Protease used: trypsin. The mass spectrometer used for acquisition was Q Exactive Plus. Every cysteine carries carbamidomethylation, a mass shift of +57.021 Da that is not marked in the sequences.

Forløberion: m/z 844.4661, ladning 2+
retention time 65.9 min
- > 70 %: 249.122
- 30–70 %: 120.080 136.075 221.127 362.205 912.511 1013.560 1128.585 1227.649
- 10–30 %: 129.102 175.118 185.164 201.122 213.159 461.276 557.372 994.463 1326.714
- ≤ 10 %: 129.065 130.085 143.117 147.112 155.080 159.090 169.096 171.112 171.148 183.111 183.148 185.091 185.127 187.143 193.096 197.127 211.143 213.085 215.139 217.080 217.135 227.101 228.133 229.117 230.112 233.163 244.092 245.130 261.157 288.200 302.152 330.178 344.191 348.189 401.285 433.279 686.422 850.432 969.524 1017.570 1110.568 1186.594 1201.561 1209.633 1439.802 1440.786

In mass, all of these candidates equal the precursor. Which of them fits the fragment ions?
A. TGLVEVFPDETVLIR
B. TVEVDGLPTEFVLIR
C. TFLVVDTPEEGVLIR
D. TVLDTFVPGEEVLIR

C. Matched b and y ions per candidate: 3 for A, 4 for B, 14 for C and 5 for D.

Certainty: 99%
Marked peaks: [(120.08, "immonium F"), (175.12, "y1"), (185.16, "int. LV-CO"), (213.16, "int. LV"), (217.08, "int. DT"), (221.13, "a2"), (227.10, "int. PE"), (233.16, "int. FL-CO"), (249.12, "b2"), (261.16, "int. FL"), (288.20, "y2"), (344.19, "b3-H2O"), (362.21, "b3"), (401.29, "y3"), (433.28, "a4"), (461.28, "b4"), (557.37, "y5"), (686.42, "y6"), (912.51, "y8"), (1013.56, "y9"), (1110.57, "y10-H2O"), (1128.59, "y10"), (1209.63, "y11-H2O"), (1227.65, "y11"), (1326.71, "y12"), (1439.80, "y13")]